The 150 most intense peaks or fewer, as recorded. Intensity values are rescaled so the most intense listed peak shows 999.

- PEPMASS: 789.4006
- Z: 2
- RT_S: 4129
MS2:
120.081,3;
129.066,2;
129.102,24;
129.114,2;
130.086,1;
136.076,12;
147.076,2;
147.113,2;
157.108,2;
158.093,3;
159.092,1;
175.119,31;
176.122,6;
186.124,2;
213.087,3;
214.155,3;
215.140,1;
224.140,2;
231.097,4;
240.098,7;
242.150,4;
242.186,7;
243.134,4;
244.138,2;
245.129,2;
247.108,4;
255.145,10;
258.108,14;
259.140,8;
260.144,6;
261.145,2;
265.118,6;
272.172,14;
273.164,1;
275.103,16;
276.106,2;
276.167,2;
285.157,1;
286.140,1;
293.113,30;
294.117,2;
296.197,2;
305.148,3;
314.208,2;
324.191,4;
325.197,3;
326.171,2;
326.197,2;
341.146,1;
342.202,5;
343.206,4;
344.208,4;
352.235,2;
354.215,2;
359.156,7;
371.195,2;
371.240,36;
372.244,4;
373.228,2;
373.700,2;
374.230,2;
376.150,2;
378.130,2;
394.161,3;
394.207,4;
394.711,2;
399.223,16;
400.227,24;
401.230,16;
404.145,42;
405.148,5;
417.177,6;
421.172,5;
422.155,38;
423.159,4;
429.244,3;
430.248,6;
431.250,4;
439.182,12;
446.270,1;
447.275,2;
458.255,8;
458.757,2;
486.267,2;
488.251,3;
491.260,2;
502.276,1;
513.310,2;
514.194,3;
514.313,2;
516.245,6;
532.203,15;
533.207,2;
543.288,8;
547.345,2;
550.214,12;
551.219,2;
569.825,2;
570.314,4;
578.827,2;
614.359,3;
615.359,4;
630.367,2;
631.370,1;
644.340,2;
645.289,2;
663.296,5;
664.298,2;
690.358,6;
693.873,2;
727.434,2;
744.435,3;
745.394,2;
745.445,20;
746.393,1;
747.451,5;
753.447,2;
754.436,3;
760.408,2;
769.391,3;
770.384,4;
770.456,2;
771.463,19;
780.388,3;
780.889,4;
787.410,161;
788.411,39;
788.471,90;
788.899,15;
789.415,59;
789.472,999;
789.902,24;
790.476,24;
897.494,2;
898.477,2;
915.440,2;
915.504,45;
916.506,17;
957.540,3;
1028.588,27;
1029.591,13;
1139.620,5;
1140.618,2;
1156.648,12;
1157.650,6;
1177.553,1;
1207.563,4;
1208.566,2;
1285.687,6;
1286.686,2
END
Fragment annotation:
y7 787.410
y8 915.504
b3-H2O 404.145
y7 isotope 788.411
b3 422.155
y3 371.240
y1 175.119
y9 1028.588
y8 isotope 916.506
b4-H2O 532.203
y2 272.172
y9 isotope 1029.591
imm Y 136.076
y10 1156.648
b4 550.214
y2-NH3 255.145
y5 543.288
y8++ 458.255
int LK 242.186
int PFGDV 516.245
y6 690.358
int PFGD 417.177
y1 isotope 176.122
y10 isotope 1157.650
b5 663.296
b3-H2O isotope 405.148
y10-NH3 1139.620
b10 1207.563
y3 isotope 372.244
y10-NH3++ 570.314
y7++ 394.207
y7-NH3 770.384
b3 isotope 423.159
p-NH3++ 780.889
int QL 242.150
y1-NH3 158.093
a3 394.161
imm F 120.081
int QL-CO 214.155
y8-NH3 898.477
y8-H2O 897.494
y8++ isotope 458.757
b5-H2O 645.289
int PF 245.129
y10-NH3 isotope 1140.618
y7++ isotope 394.711
y4 486.267
b10 isotope 1208.566
y10-H2O++ 569.825
y3-NH3 354.215
y1-H2O 157.108
y10++ 578.827
b4-H2O isotope 533.207
b4 isotope 551.219
b5 isotope 664.298
imm R 129.114
Suggested sequence: (ac)-YTDQLKPFGDVPR
Estimated confidence: 99%
Competing matches: -
PTMs: acetylation on the N-terminus
Chemical formula: C72H108N18O22
Precursor mass error: -1.2 ppm
Explained intensity: 29%
Backbone bonds with an ion: 10 of 12
Residues whose order the peaks leave open: Y1-D3

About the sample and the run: The sample derives from Homo sapiens. Conditions of this sample: clinical group: histologically normal; time: fetal; material: gut; extract: basic reversed-phase peptide fractionation; method: basic reversed-phase fractionation, LTQ Orbitrap Elite; fraction: 24. Cleaved with trypsin. The spectra were recorded with HCD fragmentation.